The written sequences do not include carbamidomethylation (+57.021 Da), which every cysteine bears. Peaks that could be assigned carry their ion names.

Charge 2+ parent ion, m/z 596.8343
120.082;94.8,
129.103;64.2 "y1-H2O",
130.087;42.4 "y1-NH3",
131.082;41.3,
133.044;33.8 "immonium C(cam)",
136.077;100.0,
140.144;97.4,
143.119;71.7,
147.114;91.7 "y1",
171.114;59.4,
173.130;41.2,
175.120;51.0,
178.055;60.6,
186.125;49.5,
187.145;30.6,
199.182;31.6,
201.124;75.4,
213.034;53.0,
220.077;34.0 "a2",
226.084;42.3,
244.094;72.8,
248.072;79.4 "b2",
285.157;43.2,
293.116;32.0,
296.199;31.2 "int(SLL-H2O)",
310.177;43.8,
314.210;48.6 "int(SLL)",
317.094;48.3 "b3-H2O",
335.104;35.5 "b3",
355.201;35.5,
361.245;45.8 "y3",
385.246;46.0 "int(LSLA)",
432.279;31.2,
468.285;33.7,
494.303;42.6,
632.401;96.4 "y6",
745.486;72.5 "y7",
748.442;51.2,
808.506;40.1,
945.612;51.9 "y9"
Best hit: SCSLLSLATIK (prob. 99%)
Modified residues: only the fixed ones | Calculated monoisotopic mass: 1191.6533 Da | Precursor mass error: +0.6 ppm | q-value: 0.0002 | Organism: Homo sapiens | Observed mass: 1191.654 Da | Residues whose order the peaks leave open: S1-C2, S6-A8, T9-I10

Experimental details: Source species: Homo sapiens. Proximity-labelling proteomics to find proteins interacting with the Kv1.3 potassium channel in Jurkat T cells. TurboID was fused to the N or C terminus of Kv1.3, or to a C-terminal fusion lacking the PDZ-binding motif, and stably expressed. Biotinylated proteins (streptavidin pull-down) and whole-cell proteomes were compared with untransduced control cells (n=3 per group). Sample conditions: strain: Jurkat clone E6-1; material: cells; medium: RPMI-1640 with 10% FBS. Protease used: trypsin. The experiment used Q Exactive as its mass spectrometer. The software merged each recognised isotope cluster into one peak at charge 1.